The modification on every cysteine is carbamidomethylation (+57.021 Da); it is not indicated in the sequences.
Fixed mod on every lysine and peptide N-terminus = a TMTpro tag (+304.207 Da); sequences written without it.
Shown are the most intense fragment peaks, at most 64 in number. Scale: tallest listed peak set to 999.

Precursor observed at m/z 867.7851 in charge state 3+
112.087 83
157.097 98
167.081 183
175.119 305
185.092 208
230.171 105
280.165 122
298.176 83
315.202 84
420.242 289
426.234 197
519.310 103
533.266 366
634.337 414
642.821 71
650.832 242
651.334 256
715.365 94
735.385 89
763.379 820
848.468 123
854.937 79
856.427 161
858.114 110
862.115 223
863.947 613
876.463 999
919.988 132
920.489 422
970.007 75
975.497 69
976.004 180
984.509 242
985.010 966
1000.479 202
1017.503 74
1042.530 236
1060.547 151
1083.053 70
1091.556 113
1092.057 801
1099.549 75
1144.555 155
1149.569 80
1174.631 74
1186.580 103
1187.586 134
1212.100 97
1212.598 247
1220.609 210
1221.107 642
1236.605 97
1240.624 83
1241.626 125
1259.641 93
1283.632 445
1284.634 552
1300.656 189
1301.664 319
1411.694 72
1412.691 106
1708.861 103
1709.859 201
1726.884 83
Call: DVDELPSLQPSVGSPSRPSSSR
Confidence: 90%
Modified residues: only the fixed ones
Explained intensity: 61%
Residues whose order the peaks leave open: P6-S7, L8-Q9, P10-V12, G13-R17, P18-S21
Peak annotations: 112.087 is Imm-R-NH3 | 157.097 is internal VG | 167.081 is internal PS-H2O | 175.119 is y1 | 185.092 is internal PS | 280.165 is internal LPS-H2O | 298.176 is internal LPS | 420.242 is b1 | 426.234 is internal PSLQ | 519.310 is b2 | 533.266 is y5 | 634.337 is b3 | 650.832 is y13(2+) | 651.334 is y13(2+)+i | 735.385 is a4 | 763.379 is b4 | 848.468 is a5 | 854.937 is y17-NH3(2+) | 856.427 is y8-NH3 | 862.115 is parent-NH3(3+) | 876.463 is b5 | 919.988 is y18(2+) | 975.497 is y19-H2O(2+) | 976.004 is y19-NH3(2+) | 984.509 is y19(2+) | 1000.479 is y10-NH3 | 1017.503 is y10 | 1042.530 is b7-H2O | 1060.547 is b7 | 1083.053 is y21-NH3(2+) | 1091.556 is y21(2+) | 1099.549 is y11-NH3 | 1186.580 is y12-NH3 | 1187.586 is y12-NH3+i | 1283.632 is y13-NH3 | 1284.634 is y13-NH3+i | 1300.656 is y13 | 1411.694 is y14-NH3 | 1412.691 is y14-NH3+i | 1708.861 is y17-NH3 | 1709.859 is y17-NH3+i

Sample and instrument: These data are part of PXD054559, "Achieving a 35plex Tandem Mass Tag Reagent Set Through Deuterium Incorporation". The origin of the sample is Homo sapiens. Recorded for this sample: material: cells. The digestion used trypsin. Fragmentation type: HCD.